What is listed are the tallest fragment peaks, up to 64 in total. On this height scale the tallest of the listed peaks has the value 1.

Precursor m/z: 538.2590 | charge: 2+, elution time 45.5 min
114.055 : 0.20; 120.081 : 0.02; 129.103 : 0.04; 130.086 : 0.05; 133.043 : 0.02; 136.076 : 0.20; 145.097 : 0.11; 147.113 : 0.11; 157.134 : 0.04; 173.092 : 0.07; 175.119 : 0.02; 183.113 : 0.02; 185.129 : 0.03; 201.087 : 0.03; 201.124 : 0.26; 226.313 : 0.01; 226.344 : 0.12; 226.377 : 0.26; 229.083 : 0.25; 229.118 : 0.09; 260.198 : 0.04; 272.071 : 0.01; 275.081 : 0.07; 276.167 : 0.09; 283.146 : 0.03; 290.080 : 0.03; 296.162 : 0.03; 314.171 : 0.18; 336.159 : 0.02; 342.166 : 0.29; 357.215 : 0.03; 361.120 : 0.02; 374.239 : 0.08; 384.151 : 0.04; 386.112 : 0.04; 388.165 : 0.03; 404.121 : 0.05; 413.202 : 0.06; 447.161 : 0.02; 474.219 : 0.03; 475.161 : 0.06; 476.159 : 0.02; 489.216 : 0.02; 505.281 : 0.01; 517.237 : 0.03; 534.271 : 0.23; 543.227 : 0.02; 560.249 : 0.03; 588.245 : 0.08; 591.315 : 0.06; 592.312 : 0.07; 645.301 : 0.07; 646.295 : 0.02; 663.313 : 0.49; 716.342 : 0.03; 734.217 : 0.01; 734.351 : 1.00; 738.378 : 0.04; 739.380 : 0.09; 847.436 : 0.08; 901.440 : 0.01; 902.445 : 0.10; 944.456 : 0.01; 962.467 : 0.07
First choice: [Acetyl]-ADLAEC[Carbamidomethyl]NIK, 0.99
Explained intensity: 70%
Backbone bonds with an ion: 8 of 8
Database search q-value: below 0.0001
Source protein: Kinesin-1 heavy chain (KIF5B, P33176)
Position in protein: 2-10
Fragment assignments:
147.113,y(1)
260.198,y(2)
374.239,y(3)
534.271,y(4)
663.313,y(5)
734.351,y(6)
847.436,y(7)
962.467,y(8)
114.055,b(1)
229.083,b(2)
342.166,b(3)
413.202,b(4)
129.103,y(1)-H2O
130.086,y(1)-NH3
357.215,y(3)-NH3
645.301,y(5)-H2O
716.342,y(6)-H2O
944.456,y(8)-H2O
201.087,a(2)
314.171,a(3)
157.134,internal-LA-CO
185.129,internal-LA
201.124,internal-DL-CO
229.118,internal-DL
272.071,internal-EC[Carbamidomethyl]-H2O
275.081,internal-C[Carbamidomethyl]N
290.080,internal-EC[Carbamidomethyl]
361.120,internal-AEC[Carbamidomethyl]
386.112,internal-EC[Carbamidomethyl]N-H2O
388.165,internal-C[Carbamidomethyl]NI
404.121,internal-EC[Carbamidomethyl]N
475.161,internal-AEC[Carbamidomethyl]N
133.043,imm. C(cam)

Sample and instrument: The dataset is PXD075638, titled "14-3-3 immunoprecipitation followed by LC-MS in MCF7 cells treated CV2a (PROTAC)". The specimen is from Homo sapiens. Experimental condition: strain: MCF7; material: cells; extract: pan-14-3-3 immunoprecipitation. For digestion, trypsin was used. Instrument used: Orbitrap Exploris 480. Fragmentation used: HCD.